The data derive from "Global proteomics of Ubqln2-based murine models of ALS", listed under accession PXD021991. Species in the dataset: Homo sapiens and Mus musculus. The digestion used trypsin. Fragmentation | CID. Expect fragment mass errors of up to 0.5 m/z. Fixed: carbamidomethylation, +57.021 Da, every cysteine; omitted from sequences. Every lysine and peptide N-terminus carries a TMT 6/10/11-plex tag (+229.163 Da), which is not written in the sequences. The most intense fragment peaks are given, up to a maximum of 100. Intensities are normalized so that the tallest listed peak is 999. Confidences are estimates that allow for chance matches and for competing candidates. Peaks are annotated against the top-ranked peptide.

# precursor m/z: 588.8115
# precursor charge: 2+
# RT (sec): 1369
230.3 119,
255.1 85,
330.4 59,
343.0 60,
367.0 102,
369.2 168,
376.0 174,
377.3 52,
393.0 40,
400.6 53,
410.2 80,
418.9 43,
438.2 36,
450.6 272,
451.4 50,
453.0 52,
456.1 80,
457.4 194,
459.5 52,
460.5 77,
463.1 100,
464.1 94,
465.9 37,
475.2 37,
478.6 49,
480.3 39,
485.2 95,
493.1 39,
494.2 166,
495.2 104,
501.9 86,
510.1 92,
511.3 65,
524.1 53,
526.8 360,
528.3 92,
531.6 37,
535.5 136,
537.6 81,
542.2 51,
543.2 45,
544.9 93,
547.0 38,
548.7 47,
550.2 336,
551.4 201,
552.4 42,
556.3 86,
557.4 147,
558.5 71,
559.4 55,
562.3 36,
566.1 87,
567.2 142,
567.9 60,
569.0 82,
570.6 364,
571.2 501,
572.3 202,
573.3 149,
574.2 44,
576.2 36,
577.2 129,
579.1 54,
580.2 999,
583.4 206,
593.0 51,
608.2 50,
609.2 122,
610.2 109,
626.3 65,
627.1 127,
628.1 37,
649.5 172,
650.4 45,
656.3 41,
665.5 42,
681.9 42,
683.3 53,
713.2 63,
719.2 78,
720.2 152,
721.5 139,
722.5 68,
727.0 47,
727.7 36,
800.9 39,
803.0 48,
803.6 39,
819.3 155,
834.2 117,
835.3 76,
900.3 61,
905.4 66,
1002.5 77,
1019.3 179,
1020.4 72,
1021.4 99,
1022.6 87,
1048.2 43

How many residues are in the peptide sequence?
The peptide has 8 residues.

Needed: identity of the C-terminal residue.
It is arginine (R).

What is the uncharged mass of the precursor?
With 1.00728 as the proton mass, (m/z − 1.00728) × 2 = 1175.608 Da.

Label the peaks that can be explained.
377.3 -> y3 | 566.1 -> b3 | 580.2 -> prec-H2O²⁺ | 819.3 -> y7 | 1002.5 -> b7

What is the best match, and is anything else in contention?
* QHAFSMAR: probable, 90%

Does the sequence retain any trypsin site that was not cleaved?
It has none.

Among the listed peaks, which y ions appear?
y3 and y7.

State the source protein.
Synapsin-1 (SYN1, P17600, Homo sapiens), residues 187 to 194 (not unique: other genes encoding it, 1).